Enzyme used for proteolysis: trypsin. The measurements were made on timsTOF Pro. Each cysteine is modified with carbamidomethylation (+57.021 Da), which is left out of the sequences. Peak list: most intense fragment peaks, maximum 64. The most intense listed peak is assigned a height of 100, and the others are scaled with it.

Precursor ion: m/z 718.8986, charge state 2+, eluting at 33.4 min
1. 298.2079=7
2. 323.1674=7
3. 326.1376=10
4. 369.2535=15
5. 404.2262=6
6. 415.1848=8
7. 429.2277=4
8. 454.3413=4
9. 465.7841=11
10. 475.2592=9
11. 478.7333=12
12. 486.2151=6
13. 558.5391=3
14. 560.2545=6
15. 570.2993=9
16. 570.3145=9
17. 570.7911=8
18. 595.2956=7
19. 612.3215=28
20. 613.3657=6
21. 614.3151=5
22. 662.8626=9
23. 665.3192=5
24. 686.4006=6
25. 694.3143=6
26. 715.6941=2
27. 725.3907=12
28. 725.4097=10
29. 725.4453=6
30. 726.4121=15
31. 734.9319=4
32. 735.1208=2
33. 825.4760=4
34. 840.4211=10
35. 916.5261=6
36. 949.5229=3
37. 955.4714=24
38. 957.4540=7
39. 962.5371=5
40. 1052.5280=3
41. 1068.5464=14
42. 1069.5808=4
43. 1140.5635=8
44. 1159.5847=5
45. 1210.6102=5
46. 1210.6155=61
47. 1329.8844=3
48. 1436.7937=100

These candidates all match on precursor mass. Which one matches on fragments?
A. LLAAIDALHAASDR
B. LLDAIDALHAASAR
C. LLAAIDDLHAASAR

C: LLAAIDDLHAASAR. Matched b and y ions per candidate: 7 for A, 7 for B and 13 for C.

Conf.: almost certain
What each peak is: p 1436.7937; y12 1210.6155; y6 612.3215; y9 955.4714; b4 369.2535; y10 1068.5464; y8 840.4211; y7 725.4097; y11(2+) 570.2993; y5 475.2592; int(AIDD) 415.1848; b3 298.2079; y6-17 595.2956; y4 404.2262; b9 962.5371; b8 825.4760